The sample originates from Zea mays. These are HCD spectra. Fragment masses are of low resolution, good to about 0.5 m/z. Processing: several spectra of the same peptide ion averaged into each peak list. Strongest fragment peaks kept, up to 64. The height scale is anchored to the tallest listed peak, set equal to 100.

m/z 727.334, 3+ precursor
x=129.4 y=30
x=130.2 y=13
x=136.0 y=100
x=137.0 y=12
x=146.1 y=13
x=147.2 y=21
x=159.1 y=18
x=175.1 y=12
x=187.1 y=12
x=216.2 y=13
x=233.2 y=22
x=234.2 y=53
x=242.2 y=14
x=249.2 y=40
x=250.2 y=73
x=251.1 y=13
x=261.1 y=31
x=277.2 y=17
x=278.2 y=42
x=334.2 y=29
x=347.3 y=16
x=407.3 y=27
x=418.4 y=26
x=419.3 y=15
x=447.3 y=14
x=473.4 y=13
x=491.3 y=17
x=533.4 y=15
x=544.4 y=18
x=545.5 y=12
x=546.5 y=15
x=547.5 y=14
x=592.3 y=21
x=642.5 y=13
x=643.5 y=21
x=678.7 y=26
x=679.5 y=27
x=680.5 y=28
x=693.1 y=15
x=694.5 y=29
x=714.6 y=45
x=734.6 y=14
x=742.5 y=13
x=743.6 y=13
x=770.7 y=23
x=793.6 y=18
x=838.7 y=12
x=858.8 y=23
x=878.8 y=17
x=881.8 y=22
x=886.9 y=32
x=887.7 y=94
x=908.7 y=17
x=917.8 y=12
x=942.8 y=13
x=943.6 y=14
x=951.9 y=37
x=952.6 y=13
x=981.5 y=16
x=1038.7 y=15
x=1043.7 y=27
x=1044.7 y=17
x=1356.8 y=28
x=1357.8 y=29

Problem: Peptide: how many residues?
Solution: A total of 17 residues.

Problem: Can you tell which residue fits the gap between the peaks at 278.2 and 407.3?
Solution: The gap equals 129.1 and corresponds to glutamate (E), which has a residue mass of 129.0.

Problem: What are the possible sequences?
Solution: NYEPHRC[Carbamidomethyl]WEDIFDAISK (very high)

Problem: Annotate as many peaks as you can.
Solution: 147.2 is y1 | 234.2 is y2 | 347.3 is y3 | 418.4 is y4 | 533.4 is y5 | 680.5 is y6 | 793.6 is y7 | 770.7 is y12^2 | 887.7 is y14^2 | 592.3 is y14^3 | 951.9 is y15^2 | 278.2 is b2 | 407.3 is b3 | 694.5 is b10^2 | 881.8 is b13^2 | 917.8 is b14^2 | 216.2 is y2-18 | 261.1 is b2-17 | 250.2 is a2 | 908.7 is y8 or b14-18^2 | 136.0 is imm(Y) | 159.1 is imm(W)

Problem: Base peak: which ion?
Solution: The signal at m/z 136.0 corresponds to imm(Y), namely the immonium ion of tyrosine.

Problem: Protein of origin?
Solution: Phospholipase D alpha 1 (PLD1, Q43270), residues 208 to 224.

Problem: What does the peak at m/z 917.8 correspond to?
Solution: Ion b14^2 is the peak at m/z 917.8: the first 14 residues (NYEPHRCWEDIFDA), charge 2+.